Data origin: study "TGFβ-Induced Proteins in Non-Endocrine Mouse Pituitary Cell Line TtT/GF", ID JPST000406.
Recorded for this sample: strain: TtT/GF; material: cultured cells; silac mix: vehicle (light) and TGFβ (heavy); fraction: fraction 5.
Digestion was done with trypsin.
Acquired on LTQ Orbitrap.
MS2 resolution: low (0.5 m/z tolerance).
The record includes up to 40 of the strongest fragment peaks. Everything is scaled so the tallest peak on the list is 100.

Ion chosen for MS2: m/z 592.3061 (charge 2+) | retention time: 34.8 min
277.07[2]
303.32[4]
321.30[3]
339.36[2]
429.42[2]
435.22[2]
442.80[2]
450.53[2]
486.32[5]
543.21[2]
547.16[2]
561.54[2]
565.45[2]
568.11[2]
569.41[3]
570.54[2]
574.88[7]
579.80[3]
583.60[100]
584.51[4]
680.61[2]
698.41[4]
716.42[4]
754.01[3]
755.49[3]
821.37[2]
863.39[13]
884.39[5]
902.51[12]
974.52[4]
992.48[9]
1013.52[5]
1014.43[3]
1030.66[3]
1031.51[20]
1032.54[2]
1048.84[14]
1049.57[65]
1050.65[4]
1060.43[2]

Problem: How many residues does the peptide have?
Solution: It contains 10 residues.

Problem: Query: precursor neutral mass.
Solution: Applying (m/z − 1.00728) × 2 yields 1182.598 Da.

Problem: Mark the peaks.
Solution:
y3	429.42
y4	486.32
y6	716.42
y7	863.39
y8	992.48
y9	1049.57
b3	321.30
b7	755.49
b8	902.51
b9	1031.51
y8-H2O	974.52
b3-H2O	303.32
b8-H2O	884.39
b9-H2O	1013.52
precursor-H2O++	583.60
y9 M+1	1050.65

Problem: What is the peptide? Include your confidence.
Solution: K[+6.0201]GEFETGFEK[+6.0201] (99%)